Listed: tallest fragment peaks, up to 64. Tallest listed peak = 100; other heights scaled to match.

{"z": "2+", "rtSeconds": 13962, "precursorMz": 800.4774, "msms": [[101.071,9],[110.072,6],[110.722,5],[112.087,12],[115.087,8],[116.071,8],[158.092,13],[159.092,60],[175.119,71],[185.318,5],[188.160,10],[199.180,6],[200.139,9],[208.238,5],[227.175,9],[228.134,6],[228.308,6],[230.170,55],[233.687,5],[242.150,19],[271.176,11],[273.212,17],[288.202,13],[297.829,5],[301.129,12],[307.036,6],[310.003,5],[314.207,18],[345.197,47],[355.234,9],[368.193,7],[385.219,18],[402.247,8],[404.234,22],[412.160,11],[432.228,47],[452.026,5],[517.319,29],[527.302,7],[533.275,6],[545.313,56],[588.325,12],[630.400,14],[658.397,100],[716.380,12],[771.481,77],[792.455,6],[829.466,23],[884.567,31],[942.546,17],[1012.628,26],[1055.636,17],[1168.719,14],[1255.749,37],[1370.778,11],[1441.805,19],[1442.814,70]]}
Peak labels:
175.119: y1 +R
288.202: y2 +I
402.247: y3 +N
588.325: y4 +W
716.380: y5 +Q
829.466: y6 +I
942.546: y7 +I
1055.636: y8 +L
1168.719: y9 +L
1255.749: y10 +S
345.197: b1 +[+229.1629]-D
432.228: b2 +S
545.313: b3 +L
658.397: b4 +L
771.481: b5 +I
884.567: b6 +I
1012.628: b7 +Q
158.092: y1-NH3
271.176: y2-NH3
385.219: y3-NH3
527.302: b3-H2O
404.234: a2
517.319: a3
630.400: a4
199.180: int(LL-CO)
200.139: int(NI-CO)
227.175: int(LL)
228.134: int(NI)
242.150: int(IQ)
301.129: int(WN)
314.207: int(SLL)
355.234: int(IIQ)
101.071: Q immonium
112.087: R-NH3 immonium
159.092: W immonium
230.170: whole tag
Proposed peptide: [+229.1629]-DSLLIIQWNIR - 99%
Mods: a TMT 6/10/11-plex tag on the N-terminus | Formula: C71[13C]4H123N18[15N]O19 | Calculated mass: 1598.9347 Da | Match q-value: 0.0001 | Measured neutral mass: 1598.940 Da

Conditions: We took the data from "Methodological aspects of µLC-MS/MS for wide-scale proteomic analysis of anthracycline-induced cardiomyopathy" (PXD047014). Sample from Oryctolagus cuniculus. The proteins were cleaved with trypsin. MS2 spectra: HCD, acquired on Q Exactive.